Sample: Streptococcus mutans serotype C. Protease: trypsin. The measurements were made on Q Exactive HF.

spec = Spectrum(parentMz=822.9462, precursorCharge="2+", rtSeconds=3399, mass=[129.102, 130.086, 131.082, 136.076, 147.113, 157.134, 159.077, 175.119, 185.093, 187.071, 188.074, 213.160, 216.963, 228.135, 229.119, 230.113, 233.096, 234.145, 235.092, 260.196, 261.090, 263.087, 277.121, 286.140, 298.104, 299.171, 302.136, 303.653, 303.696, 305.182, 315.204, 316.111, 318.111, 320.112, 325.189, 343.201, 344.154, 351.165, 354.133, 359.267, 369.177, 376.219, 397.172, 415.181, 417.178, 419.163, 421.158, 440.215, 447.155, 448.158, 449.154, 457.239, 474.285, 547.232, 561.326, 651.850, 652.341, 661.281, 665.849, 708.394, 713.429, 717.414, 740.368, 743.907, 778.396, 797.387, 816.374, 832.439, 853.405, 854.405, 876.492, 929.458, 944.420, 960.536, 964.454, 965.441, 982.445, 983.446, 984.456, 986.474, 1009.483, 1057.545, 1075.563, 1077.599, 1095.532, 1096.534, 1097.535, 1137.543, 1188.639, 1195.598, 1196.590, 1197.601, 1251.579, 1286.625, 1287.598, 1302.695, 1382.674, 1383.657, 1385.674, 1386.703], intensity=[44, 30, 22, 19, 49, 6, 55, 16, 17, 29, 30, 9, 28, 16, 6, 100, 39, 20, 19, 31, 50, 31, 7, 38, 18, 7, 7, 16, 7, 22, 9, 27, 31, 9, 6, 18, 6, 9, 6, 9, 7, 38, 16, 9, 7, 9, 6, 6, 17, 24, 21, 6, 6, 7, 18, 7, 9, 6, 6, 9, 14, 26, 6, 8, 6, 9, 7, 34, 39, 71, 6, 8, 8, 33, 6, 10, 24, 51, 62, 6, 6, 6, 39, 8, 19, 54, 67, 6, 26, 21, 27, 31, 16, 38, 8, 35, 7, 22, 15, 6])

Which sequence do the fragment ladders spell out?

The 2+ precursor ion, m/z 822.9462, has neutral mass 1643.878 Da.

y series, read from the C-terminus, beginning at water plus a proton (19.018):
y1 147.113: +128.095 = K
y2 260.196: +113.083 = L/I
y3 359.267: +99.071 = V
y4 474.285: +115.018 = D
y5 561.326: +87.041 = S
y 717.414: +156.088 = possibly R, or G + V
y 832.439: +115.025 = D
y 960.536: +128.097 = K
y 1075.563: +115.027 = D
y 1188.639: +113.076 = L/I
y 1302.695: +114.056 = N
Difference between MH+ and the last y ion: 342.19 = possibly R + W

b series, read from the N-terminus, beginning at a proton (1.007):
b2 159.077: +158.070 = possibly A + S, or G + T
b3 230.113: +71.036 = A
b4 343.201: +113.088 = L/I
b5 457.239: +114.038 = N
b 1286.625: +829.386 = residues not identified by this step
b 1385.674: +99.049 = V
From the final b ion to the whole peptide (MH+ minus water): 241.20 = residues not identified by this step

Combined: [158.070]ALNLDKD[156.088]SDVLK. These steps give only the mass of each gap. L = Leu or Ile.

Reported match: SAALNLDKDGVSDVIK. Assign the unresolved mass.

Gap 158.070 -> SA (158.069)
Gap 156.088 -> GV (156.090)
Total: 1643.873 Da calculated, 1643.878 Da from the precursor.

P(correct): 0.99
Peaks accounted for: 147.113 is y1; 260.196 is y2; 359.267 is y3; 474.285 is y4; 561.326 is y5; 717.414 is y7; 832.439 is y8; 960.536 is y9; 1075.563 is y10; 1188.639 is y11; 1302.695 is y12; 651.850 is y12 2+; 708.394 is y13 2+; 743.907 is y14 2+; 159.077 is b2; 230.113 is b3; 343.201 is b4; 457.239 is b5; 1286.625 is b13; 1385.674 is b14; 129.102 is y1-H2O; 130.086 is y1-NH3; 1057.545 is y10-H2O; 325.189 is b4-H2O; 440.215 is b5-NH3; 131.082 is a2; 315.204 is a4; 299.171 is internal ALN; 302.136 is internal VSD